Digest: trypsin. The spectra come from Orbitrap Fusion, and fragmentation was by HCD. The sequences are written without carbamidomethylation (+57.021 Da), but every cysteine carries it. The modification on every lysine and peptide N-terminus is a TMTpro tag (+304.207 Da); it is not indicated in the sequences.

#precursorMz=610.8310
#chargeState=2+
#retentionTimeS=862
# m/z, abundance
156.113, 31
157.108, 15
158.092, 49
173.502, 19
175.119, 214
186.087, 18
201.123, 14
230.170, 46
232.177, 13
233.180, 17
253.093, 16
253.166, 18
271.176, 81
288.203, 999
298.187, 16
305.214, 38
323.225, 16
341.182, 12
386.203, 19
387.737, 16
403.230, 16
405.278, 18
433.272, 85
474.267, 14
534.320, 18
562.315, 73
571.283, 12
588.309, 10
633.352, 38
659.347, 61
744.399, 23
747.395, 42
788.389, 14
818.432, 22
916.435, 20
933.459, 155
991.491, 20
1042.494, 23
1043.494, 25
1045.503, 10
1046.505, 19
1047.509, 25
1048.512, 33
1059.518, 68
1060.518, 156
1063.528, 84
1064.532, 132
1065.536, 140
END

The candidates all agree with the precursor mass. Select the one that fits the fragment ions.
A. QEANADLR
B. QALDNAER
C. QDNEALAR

Answer: A
Ion types: b and y; matched: 13 for A, 3 for B and 3 for C.

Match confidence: 0.99
Peak assignments:
- 288.203: y2
- 175.119: y1
- 933.459: b6
- 433.272: b1
- 271.176: y2-NH3
- 562.315: b2
- 659.347: y6
- 158.092: y1-NH3
- 747.395: b4
- 305.214: tag ion
- 633.352: b3
- 818.432: b5
- 916.435: b6-NH3
- 386.203: y3-NH3
- 186.087: int. AN
- 534.320: a2
- 405.278: a1
- 403.230: y3
- 157.108: y1-H2O
- 788.389: y7
- 474.267: y4
- 571.283: y5-NH3
- 588.309: y5